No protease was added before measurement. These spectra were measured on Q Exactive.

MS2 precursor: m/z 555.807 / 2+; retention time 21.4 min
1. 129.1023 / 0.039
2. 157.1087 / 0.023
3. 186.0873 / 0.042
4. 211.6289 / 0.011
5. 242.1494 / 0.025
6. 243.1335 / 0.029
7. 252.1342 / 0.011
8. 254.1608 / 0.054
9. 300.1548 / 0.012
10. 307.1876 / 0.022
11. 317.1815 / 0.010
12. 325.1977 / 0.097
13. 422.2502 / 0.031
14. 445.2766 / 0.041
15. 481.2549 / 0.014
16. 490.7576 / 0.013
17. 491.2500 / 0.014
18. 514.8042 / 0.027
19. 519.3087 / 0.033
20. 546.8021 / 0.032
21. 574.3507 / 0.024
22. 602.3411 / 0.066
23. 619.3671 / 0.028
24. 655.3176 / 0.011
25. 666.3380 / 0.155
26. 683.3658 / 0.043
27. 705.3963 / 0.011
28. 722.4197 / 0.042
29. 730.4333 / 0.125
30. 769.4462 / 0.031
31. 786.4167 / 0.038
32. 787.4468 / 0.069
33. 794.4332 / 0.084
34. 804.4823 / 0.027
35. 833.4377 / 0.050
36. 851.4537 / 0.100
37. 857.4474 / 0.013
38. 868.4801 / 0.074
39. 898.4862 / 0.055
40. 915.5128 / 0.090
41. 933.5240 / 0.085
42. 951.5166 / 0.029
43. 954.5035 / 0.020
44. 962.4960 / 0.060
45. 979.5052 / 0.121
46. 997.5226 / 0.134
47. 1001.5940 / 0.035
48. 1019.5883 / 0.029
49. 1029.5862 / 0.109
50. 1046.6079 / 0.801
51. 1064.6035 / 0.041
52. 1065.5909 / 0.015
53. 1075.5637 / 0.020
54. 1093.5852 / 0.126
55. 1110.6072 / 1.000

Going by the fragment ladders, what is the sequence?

A precursor at m/z 555.807 with charge 2+ means a neutral mass of 1109.599 Da.

y ladder as read from the C-terminus, with water plus a proton (19.018) as the base:
y? 317.1815: +298.1637 = a gap, left open
y? 445.2766: +128.0951 = K
y? 786.4167: +341.1401 = a gap, left open
y? 857.4474: +71.0307 = A
y? 954.5035: +97.0561 = P
Intact peptide (MH+) less the final y ion: 156.10 = R

b ladder as read from the N-terminus, with a proton (1.007) as the base:
b2 254.1608: +253.1535 = tentatively P + R, order unknown
b3 325.1977: +71.0369 = A
b4 422.2502: +97.0525 = P
b6 666.3380: +244.0878 = tentatively D + E, or M(+15.99) + P, order unknown
b7 794.4332: +128.0952 = K
b8 851.4537: +57.0205 = G
b9 979.5052: +128.0515 = Q
Spacing between the final b ion and MH+ minus water: 113.09 = L/I

Partial sequence: RPAP[244.0878]KGQL. L = Leu or Ile.

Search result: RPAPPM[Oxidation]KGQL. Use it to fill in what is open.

PM[Oxidation] weighs 244.088, for the gap of 244.0878.
Whole peptide: calculated 1109.602 Da, measured 1109.599.

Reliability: 0.99
Annotation: 1110.61 is prec; 666.34 is b6; 730.43 is b7-CH4SO; 979.51 is b9; 851.45 is b8; 325.20 is b3; 915.51 is b9-CH4SO; 794.43 is b7; 602.34 is b6-CH4SO; 254.16 is b2; 833.44 is b8-H2O; 722.42 is y7-CH4SO; 445.28 is y4; 786.42 is y7; 546.80 is prec-H2O 2+; 422.25 is b4; 951.52 is a9; 243.13 is y2-NH3; 242.15 is y2-H2O; 307.19 is b3-H2O; 954.50 is y9; 481.25 is b9-H2O 2+; 857.45 is y8; 300.15 is y3-NH3; 655.32 is int(PPM[Oxidation]KGQ); 317.18 is y3